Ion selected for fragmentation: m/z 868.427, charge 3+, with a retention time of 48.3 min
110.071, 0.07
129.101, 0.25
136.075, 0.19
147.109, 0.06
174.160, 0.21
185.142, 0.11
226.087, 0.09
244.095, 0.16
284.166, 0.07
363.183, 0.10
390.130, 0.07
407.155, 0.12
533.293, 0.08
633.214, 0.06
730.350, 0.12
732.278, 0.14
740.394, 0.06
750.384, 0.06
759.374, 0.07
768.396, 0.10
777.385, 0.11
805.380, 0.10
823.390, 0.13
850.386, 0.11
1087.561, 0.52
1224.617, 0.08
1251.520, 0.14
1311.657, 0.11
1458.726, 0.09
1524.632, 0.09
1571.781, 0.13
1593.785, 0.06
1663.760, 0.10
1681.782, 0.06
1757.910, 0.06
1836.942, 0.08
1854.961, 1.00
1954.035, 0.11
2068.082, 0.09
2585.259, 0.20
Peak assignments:
363.183: y3+
533.293: y5+
1087.561: y11+
1224.617: y12+
1311.657: y13+
1458.726: y14+
1757.910: y17+
1854.961: y18+
1954.035: y19+
2068.082: y20+
244.095: b2+
407.155: b3+
129.101: y1-H2O+
1836.942: y18-H2O+
226.087: b2-H2O+
390.130: b3-NH3+
633.214: b5-NH3+
732.278: b6-NH3+
110.071: imm. H
136.075: imm. Y
Possible sequences:
  QDYENVPSVIFSHPEAGSIGLSEK: 0.99
Modifications: none
Formula: C115H175N29O40
Intensity explained: 62%
Measured neutral mass: 2602.259 Da

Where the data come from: Proteins were subjected to digestion with trypsin.